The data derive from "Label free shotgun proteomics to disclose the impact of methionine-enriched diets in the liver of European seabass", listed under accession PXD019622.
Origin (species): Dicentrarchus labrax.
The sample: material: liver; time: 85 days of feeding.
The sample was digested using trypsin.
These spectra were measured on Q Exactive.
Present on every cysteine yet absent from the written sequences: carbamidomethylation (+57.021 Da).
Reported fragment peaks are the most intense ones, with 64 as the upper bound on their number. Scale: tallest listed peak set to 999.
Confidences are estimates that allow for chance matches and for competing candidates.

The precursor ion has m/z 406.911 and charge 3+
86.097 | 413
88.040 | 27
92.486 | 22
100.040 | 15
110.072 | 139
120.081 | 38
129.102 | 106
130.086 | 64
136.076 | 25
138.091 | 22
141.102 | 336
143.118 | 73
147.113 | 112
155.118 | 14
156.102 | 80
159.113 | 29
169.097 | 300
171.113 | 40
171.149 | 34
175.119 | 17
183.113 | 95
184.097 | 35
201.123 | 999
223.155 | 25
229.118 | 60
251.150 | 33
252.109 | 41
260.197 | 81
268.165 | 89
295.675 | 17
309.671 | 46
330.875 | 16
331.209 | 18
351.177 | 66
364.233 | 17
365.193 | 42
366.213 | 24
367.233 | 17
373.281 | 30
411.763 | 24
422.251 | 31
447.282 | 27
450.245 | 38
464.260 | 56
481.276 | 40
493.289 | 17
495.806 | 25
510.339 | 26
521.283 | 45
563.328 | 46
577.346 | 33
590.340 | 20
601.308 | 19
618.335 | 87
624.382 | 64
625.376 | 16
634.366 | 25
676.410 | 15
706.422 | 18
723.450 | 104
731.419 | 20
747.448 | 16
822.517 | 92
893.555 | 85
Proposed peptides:
#1 DLPAVVNHILK | confident
Modifications: none; Chemical formula: C56H95N15O15; Intensity explained: 82%; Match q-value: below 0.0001; Observed mass: 1217.711 Da; Order not fixed by the main ion series: D1-L2
Explained peaks: 201.123: a2, 86.097: imm. L/I, 141.102: internal PA-CO, 169.097: internal PA, 110.072: imm. H, 147.113: y1, 129.102: y1-H2O, 723.450: y6, 822.517: y7, 268.165: internal PAV, 618.335: internal PAVVNH, 893.555: y8, 260.197: y2, 143.118: internal AV-CO, 351.177: internal VNH, 624.382: y5, 130.086: y1-NH3, 229.118: b2, 464.260: internal VNHI, 365.193: internal NHI, 252.109: internal NH, 171.113: internal AV, 481.276: internal PAVVN, 450.245: internal VVNH, 251.150: internal HI, 373.281: y3, 447.282: y8^2+, 88.040: a1, 510.339: y4, 495.806: y9^2+, 223.155: internal HI-CO, 411.763: y7^2+, 706.422: y6-NH3, 331.209: y9^3+ 13C, 367.233: internal PAVV, 364.233: internal HIL, 330.875: y9^3+